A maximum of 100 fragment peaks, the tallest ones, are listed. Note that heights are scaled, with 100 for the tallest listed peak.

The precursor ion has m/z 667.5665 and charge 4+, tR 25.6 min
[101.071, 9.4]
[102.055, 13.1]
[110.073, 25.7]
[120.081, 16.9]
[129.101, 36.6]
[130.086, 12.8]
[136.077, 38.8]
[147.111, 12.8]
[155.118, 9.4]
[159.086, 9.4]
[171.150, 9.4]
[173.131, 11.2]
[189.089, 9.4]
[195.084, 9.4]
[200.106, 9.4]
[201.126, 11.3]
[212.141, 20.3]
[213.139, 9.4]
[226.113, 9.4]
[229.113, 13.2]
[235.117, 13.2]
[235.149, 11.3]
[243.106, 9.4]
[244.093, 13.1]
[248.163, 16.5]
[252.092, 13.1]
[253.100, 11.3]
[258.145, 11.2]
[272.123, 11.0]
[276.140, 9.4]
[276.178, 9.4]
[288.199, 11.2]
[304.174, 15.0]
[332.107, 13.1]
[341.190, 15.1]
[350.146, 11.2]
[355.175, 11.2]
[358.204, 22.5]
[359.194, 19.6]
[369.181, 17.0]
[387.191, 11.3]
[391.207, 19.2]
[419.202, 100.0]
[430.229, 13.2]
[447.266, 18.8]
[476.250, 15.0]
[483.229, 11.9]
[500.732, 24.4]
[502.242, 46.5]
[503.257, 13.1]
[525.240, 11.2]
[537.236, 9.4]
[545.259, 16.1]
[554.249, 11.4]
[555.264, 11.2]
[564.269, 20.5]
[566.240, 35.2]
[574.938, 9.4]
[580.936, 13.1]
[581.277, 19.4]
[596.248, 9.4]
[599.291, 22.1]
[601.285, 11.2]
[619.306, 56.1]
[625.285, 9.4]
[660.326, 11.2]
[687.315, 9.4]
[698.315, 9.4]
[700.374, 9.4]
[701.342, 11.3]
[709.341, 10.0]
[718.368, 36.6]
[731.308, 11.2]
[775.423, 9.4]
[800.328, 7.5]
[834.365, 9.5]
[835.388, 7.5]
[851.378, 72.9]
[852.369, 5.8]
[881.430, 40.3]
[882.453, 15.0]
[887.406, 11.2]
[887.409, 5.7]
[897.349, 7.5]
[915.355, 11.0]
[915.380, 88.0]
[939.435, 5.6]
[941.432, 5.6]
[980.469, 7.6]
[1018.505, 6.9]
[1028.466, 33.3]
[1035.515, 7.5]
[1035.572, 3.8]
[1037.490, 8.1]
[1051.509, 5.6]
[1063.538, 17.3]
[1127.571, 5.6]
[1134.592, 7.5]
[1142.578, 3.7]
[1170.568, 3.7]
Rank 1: RFDM(ox)PHDIVASEDGTVYVGDAQTK [90%]
Mods: oxidation on M4; Chemical formula: C114H175N31O41S; Precursor mass error: +3.2 ppm; Share of listed intensity explained: 62%; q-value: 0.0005; Source protein: Peptidylglycine alpha-amidating monooxygenase (PAM, G1SFR5); Measured neutral mass: 2666.237 Da
Annotated peaks: 101.071 is imm Q | 102.055 is imm E | 110.073 is imm H | 120.081 is imm F | 129.101 is y1-H2O | 130.086 is y1-NH3 | 136.077 is imm Y | 147.111 is y1 | 235.117 is internal-PH | 244.093 is internal-GDA | 248.163 is y2 | 258.145 is internal-VAS | 272.123 is internal-VGD | 276.178 is a2 | 304.174 is b2 | 332.107 is internal-SED | 350.146 is internal-PHD | 358.204 is y3-H2O | 359.194 is y3-NH3 | 387.191 is internal-VASE | 391.207 is a3 | 419.202 is b3 | 430.229 is y4-NH3 | 502.242 is b4-CH4SO | 545.259 is y5-NH3 | 555.264 is b9-H2O^2 | 564.269 is b9^2 | 566.240 is b4 | 599.291 is b5-CH4SO | 601.285 is y6-H2O | 619.306 is y6 | 700.374 is y7-H2O | 701.342 is y20^3 | 718.368 is y7 | 851.378 is b7-CH4SO | 881.430 is y8 | 915.380 is b7 | 1028.466 is b8 | 1051.509 is y20^2 | 1063.538 is y10-H2O

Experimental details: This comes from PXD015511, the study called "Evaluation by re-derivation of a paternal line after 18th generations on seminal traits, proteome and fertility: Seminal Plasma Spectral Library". The sample material stems from Oryctolagus cuniculus. The study asks whether 18 generations of selection for daily weight gain in a paternal rabbit line changed semen traits, the seminal plasma and sperm proteome, and fertility, by comparing two groups re-derived from vitrified embryos. These runs form a spectral library: a pool of seminal plasma from both groups, split into gel slices and run in data-dependent mode to support later SWATH quantification. Protein cleavage by trypsin. These spectra were measured on TripleTOF 5600.